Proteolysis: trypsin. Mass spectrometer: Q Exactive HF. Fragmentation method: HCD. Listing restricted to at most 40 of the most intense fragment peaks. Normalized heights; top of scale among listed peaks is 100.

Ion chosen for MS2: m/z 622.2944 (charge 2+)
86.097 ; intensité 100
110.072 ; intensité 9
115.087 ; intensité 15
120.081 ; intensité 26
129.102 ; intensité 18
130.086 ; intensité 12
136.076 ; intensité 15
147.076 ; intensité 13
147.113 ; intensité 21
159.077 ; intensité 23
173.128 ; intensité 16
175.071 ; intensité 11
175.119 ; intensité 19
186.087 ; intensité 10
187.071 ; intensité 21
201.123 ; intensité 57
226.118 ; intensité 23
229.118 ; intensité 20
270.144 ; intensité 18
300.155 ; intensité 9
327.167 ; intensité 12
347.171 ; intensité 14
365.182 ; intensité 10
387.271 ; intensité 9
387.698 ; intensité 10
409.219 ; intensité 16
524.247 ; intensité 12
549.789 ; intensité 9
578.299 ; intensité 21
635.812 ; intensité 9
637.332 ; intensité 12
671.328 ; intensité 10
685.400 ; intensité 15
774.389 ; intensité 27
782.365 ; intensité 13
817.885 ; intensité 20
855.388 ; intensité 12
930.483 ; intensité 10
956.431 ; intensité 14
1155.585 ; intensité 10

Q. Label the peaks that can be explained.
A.
- y1 +K, 147.113
- y2 +W(+31.99), 365.182
- y6, 855.388
- y7 +T, 956.431
- b2 +SS, 175.071
- y1-H2O, 129.102
- y1-NH3, 130.086
- y2-H2O, 347.171
- b3-H2O, 270.144
- a2, 147.076
- immonium L/I, 86.097
- immonium F, 120.081

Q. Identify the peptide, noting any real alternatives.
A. SSLTFDEVW(+31.99)K, fairly confident, 90%